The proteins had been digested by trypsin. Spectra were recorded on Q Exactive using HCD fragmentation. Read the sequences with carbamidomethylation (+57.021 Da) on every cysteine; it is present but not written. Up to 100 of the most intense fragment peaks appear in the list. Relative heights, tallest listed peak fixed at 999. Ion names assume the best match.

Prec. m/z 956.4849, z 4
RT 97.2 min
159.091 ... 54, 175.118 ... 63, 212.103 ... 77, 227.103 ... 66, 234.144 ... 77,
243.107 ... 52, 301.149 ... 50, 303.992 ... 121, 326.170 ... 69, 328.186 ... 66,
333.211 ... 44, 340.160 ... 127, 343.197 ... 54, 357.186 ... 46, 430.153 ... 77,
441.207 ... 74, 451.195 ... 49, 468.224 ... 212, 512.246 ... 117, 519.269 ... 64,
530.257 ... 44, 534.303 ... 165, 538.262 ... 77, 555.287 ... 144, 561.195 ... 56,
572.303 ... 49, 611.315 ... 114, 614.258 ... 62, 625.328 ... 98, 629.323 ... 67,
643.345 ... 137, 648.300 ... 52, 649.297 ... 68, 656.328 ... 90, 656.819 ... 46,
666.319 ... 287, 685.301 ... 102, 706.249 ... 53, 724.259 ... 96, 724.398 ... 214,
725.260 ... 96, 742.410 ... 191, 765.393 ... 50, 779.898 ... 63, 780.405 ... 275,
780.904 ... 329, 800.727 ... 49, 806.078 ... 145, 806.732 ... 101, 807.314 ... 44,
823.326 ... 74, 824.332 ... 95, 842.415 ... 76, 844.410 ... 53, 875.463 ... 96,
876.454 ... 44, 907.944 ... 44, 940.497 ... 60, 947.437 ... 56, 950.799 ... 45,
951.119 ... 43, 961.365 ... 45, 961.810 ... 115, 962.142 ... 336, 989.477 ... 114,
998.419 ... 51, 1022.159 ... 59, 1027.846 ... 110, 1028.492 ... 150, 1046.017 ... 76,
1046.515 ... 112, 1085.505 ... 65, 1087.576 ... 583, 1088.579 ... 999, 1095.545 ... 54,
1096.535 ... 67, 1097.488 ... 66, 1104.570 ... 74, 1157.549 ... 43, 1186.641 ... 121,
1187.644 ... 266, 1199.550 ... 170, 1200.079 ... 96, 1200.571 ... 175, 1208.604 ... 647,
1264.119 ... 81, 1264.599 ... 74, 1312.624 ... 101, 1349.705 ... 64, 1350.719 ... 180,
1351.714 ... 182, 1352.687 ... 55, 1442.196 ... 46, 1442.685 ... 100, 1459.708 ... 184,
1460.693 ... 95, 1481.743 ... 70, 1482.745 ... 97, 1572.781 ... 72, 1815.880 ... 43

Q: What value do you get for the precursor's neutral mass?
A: Mass (neutral) 3821.910 Da, computed as (m/z − 1.00728) × 4.

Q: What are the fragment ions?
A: {"234.144": "y2+ +SK", "333.211": "y3+ +V", "519.269": "y5+ +DA", "656.328": "y6+ +H", "842.415": "y7+ +W", "1085.505": "y9+ +NE", "1199.550": "y10+ +N", "1312.624": "y11+ +I", "656.819": "y11++", "1459.708": "y12+ +F", "1572.781": "y13+ +I", "907.944": "y15++ +NQ", "989.477": "y16++ +Y", "1046.017": "y17++ +L", "1095.545": "y18++ +V", "1208.604": "y20++ +PE", "806.078": "y20+++", "1442.196": "y24++", "961.810": "y24+++", "1027.846": "y26+++ +PT", "343.197": "b4+", "572.303": "b6+ +TQ", "643.345": "b7+ +A", "742.410": "b8+ +V", "940.497": "b10+ +PT", "648.300": "y11-NH3++", "1442.685": "y12-NH3+", "1200.079": "y20-NH3++", "1264.119": "y21-NH3++", "555.287": "b6-NH3+", "625.328": "b7-H2O+", "724.398": "b8-H2O+", "301.149": "int(ATQ)", "326.170": "int(PEV)", "340.160": "int(PNQ)", "441.207": "int(TPNQ)", "538.262": "int(PTPNQ)", "666.319": "int(PTPNQQ)", "159.091": "immonium W", "962.142": "y24+++ iso1", "1046.515": "y17++ iso1", "1200.571": "y20-NH3++ iso1"}

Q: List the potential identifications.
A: LSAATQAVPTPNQQPEVLYNQIFINNEWHDAVSK
How sure: near certain, 99%